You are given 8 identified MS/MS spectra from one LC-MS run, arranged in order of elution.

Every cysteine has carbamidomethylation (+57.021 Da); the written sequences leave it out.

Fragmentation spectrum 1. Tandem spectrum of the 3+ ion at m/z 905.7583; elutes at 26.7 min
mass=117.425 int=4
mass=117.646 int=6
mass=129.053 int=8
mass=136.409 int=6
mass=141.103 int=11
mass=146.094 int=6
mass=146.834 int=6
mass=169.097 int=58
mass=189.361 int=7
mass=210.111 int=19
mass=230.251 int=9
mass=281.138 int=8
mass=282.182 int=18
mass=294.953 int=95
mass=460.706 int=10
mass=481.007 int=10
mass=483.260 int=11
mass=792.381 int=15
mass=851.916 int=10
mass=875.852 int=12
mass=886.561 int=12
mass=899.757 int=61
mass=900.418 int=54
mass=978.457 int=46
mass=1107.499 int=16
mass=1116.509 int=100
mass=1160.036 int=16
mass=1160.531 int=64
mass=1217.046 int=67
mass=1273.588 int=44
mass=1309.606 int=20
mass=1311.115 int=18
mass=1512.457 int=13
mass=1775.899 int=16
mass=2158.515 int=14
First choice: PALNSPVERPSSDQEEGETSAQTER via the M+1 peak
Match probability: 90%
Lower-ranked matches: n/a
Formula: C109H176N34O47; Monoisotopic mass: 2713.2427 Da; Backbone bonds with an ion: 7 of 24; Taxon: Homo sapiens; Precursor neutral mass: 2714.253 Da (M+1 peak)
Assignments:
a2 141.103
b2 169.097
b3 282.182
b5 483.260
y7 792.381
p-NH3+++ 899.757
y9 978.457
y10 1107.499
y20++ 1116.509
y21++ 1160.036
y21++ M+1 1160.531
y22++ 1217.046
y23++ 1273.588

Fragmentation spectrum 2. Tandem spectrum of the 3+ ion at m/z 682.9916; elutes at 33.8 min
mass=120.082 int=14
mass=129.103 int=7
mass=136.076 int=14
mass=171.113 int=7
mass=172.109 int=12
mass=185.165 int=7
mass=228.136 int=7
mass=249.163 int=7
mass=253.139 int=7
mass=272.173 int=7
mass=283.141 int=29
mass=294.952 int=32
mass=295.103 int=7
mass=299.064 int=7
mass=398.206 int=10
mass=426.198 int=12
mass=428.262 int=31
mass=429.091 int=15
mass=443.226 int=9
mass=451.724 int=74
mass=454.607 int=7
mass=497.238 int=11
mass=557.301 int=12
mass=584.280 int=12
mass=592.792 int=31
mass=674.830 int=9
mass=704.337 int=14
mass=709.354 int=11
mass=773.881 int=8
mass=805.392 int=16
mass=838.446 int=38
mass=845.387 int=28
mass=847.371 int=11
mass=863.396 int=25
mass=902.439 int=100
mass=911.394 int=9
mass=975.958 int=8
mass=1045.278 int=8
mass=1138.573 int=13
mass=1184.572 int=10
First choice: EGSGIASNFPGQPTM[+15.9949]EPVGR
Match probability: 90%
Lower-ranked matches: n/a
Formula: C86H135N25O31S; Monoisotopic mass: 2045.9477 Da; Backbone bonds with an ion: 6 of 19; Taxon: Homo sapiens; Precursor neutral mass: 2045.953 Da
Assignments:
imm(F) 120.082
internal GI 171.113
internal PGQ 283.141
b5-H2O 426.198
y4 428.262
y8++ 451.724
b6-H2O 497.238
y5 557.301
y11-NH3++ 584.280
y11++ 592.792
y6 704.337
y7 805.392
y8-CH4SO 838.446
b9-H2O 845.387
b9 863.396
y8 902.439
y11 1184.572

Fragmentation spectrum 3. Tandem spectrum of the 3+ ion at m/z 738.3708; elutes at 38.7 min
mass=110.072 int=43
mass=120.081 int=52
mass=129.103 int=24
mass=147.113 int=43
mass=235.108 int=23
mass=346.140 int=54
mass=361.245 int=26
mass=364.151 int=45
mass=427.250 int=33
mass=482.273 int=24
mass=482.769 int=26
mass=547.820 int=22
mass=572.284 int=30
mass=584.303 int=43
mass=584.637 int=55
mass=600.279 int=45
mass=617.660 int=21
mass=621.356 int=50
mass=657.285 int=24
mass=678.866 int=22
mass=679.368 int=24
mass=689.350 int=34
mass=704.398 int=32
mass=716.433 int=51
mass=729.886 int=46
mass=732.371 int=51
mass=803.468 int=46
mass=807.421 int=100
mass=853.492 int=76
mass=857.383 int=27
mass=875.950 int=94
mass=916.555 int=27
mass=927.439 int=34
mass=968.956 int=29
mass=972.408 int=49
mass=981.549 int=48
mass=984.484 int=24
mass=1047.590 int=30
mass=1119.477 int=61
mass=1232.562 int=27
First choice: FSEVHGAEN[+0.9840]FIQHNLQTLK
Match probability: 99%
Lower-ranked matches: n/a
Formula: C99H149N27O31; Monoisotopic mass: 2212.0913 Da; Backbone bonds with an ion: 13 of 18; Taxon: Homo sapiens; Precursor neutral mass: 2212.091 Da
Assignments:
imm(H) 110.072
imm(F) 120.081
y1-H2O 129.103
y1 147.113
b2 235.108
b3-H2O 346.140
y3 361.245
b3 364.151
y7++ 427.250
y8-H2O++ 482.273
y8-NH3++ 482.769
y9++ 547.820
a5 572.284
b5 600.279
y10++ 621.356
y11++ 678.866
y11++ M+1 679.368
y18+++ 689.350
y6 716.433
p-H2O+++ 732.371
y14++ 807.421
y7 853.492
b8 857.383
y15++ 875.950
b17-NH3++ 968.956
b9 972.408
y8 981.549
b10 1119.477
b11 1232.562

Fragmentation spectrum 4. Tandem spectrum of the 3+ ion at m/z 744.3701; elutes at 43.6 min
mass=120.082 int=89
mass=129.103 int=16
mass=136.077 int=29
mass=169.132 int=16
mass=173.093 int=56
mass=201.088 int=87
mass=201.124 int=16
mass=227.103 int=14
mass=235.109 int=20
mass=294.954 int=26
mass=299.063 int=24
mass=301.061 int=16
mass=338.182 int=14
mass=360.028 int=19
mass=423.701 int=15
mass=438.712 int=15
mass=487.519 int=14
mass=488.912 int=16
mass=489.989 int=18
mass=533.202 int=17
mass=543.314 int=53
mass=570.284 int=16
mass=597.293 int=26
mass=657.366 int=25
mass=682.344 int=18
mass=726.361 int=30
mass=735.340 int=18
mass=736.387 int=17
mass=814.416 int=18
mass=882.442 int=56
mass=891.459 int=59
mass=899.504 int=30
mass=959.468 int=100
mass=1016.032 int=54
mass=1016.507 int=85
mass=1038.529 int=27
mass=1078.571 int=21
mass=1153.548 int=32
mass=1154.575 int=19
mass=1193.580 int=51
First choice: AELGERPEPVDFSFNPLADK
Match probability: 90%
Lower-ranked matches: n/a
Formula: C100H151N25O33; Monoisotopic mass: 2230.0906 Da; Backbone bonds with an ion: 8 of 19; Taxon: Homo sapiens; Precursor neutral mass: 2230.088 Da
Assignments:
imm(F) 120.082
y1-H2O 129.103
a2 173.093
b2 201.088
internal PE 227.103
internal FS 235.109
y5 543.314
b11++ 597.293
y6 657.366
b8 882.442
y8 891.459
y17++ 959.468
y18++ 1016.032
y9 1038.529
b10 1078.571
y10 1153.548
b11 1193.580

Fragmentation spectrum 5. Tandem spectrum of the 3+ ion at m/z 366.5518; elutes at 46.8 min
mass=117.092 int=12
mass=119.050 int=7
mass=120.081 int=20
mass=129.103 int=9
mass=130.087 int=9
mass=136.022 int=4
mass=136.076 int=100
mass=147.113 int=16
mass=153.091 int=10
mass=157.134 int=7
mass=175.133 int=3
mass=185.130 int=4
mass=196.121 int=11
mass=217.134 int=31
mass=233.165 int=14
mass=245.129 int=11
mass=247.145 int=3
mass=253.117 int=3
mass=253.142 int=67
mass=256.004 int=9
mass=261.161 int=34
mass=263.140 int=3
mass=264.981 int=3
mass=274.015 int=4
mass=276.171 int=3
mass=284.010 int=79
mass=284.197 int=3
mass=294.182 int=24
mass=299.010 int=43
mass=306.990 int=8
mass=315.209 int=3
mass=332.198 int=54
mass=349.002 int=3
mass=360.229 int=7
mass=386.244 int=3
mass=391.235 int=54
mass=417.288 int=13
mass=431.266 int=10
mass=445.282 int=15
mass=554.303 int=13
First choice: FLAIVYPFK
Match probability: 99%
Lower-ranked matches: n/a
Formula: C58H84N10O11; Monoisotopic mass: 1096.6321 Da; Backbone bonds with an ion: 7 of 8; Taxon: Homo sapiens; Precursor neutral mass: 1096.634 Da
Assignments:
imm(F) 120.081
y1-H2O 129.103
y1-NH3 130.087
imm(Y) 136.076
y1 147.113
internal LA-CO 157.134
internal LA 185.130
y3++ 196.121
internal PF-CO 217.134
a2 233.165
internal PF 245.129
b2 261.161
internal VY 263.140
y2-H2O 276.171
internal AIV 284.197
y2 294.182
b3 332.198
y3 391.235
a4 417.288
b4 445.282
y4 554.303

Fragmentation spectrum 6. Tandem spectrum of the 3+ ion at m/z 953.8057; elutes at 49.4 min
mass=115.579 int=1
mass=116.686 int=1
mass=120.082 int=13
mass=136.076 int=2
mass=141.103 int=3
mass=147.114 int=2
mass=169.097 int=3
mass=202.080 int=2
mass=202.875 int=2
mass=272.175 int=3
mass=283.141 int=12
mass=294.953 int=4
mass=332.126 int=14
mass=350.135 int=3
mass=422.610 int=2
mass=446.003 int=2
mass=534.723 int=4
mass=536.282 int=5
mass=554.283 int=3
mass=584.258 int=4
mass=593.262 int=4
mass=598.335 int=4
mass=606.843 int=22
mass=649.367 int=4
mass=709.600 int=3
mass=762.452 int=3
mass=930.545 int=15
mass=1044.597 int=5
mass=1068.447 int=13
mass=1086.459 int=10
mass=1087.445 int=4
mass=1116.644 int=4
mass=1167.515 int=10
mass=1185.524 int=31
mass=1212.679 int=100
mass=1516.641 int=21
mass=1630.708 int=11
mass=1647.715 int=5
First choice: [-17.0265]-QYQHGSVSDTVFDSIPANPALLTYPR
Match probability: 90%
Lower-ranked matches: n/a
Formula: C129H191N33O41; Monoisotopic mass: 2858.3875 Da; Backbone bonds with an ion: 9 of 25; Taxon: Homo sapiens; Precursor neutral mass: 2858.395 Da
Assignments:
imm(F) 120.082
imm(Y) 136.076
internal PA-CO 141.103
internal PA 169.097
y2 272.175
internal PAN 283.141
internal FDS-H2O 332.126
internal FDS 350.135
b10-H2O++ 534.723
y4 536.282
b11-H2O++ 584.258
b11++ 593.262
y11-NH3++ 598.335
y11++ 606.843
y5 649.367
y6 762.452
y8 930.545
y9 1044.597
b10-H2O 1068.447
b10 1086.459
b11-H2O 1167.515
b11 1185.524
y11 1212.679
b14-H2O 1516.641
b15-NH3 1630.708
b15 1647.715

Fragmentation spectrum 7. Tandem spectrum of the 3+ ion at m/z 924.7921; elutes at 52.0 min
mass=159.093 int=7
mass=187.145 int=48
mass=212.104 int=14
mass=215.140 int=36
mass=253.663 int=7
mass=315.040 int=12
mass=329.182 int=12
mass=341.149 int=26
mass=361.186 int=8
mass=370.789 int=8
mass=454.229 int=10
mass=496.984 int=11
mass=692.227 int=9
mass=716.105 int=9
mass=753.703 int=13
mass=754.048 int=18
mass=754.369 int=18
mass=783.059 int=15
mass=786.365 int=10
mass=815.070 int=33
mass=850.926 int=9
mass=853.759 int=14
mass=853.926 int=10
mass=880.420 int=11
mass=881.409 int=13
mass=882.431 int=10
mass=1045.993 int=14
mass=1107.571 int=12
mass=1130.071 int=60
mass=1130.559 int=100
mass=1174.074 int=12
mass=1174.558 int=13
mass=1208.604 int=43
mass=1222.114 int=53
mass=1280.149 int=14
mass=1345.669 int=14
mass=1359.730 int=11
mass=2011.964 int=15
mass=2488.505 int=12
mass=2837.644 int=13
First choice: TLNPSPAGWFVQQHPELELMSSFR via the M+1 peak
Match probability: 85%
Lower-ranked matches: n/a
Formula: C126H187N33O36S; Monoisotopic mass: 2770.3537 Da; Backbone bonds with an ion: 7 of 23; Taxon: Homo sapiens; Precursor neutral mass: 2771.354 Da (M+1 peak)
Assignments:
imm(W) 159.093
a2 187.145
b2 215.140
b3 329.182
y21+++ 815.070
y14++ 850.926
y17++ 1045.993
y19++ 1130.071
y10 1208.604
y21++ 1222.114
y11 1345.669

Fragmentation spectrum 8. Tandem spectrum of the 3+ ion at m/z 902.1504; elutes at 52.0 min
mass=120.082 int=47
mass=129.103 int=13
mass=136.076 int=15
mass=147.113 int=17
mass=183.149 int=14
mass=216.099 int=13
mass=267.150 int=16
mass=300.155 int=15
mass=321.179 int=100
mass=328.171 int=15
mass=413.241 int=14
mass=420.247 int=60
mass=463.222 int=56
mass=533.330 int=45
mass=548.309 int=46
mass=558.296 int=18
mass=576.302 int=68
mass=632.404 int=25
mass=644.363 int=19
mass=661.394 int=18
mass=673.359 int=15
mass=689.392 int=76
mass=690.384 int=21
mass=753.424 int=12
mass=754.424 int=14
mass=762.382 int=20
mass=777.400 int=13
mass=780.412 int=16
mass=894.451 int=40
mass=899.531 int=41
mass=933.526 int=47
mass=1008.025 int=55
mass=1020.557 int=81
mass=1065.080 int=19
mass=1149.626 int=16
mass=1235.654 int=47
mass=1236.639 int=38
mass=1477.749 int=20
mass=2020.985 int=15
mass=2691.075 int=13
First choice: YGIEILPLPVMGGQSQSSDVVIVSSK via the M+1 peak
Match probability: 90%
Lower-ranked matches: n/a
Formula: C120H199N29O39S; Monoisotopic mass: 2702.4201 Da; Backbone bonds with an ion: 13 of 25; Taxon: Homo sapiens; Precursor neutral mass: 2703.429 Da (M+1 peak)
Assignments:
y1-H2O 129.103
imm(Y) 136.076
y1 147.113
internal QS 216.099
internal GIE 300.155
y3 321.179
internal PVM 328.171
internal GIEI 413.241
y4 420.247
b4 463.222
y5 533.330
a5 548.309
b5-H2O 558.296
b5 576.302
y6 632.404
a6 661.394
y13-H2O++ 673.359
b6 689.392
y18-NH3++ 894.451
b8 899.531
y9 933.526
y20++ 1008.025
y10 1020.557
y12 1235.654
y15 1477.749

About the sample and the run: Origin (species): Homo sapiens. Proteins were subjected to digestion with trypsin. Fragmentation | HCD.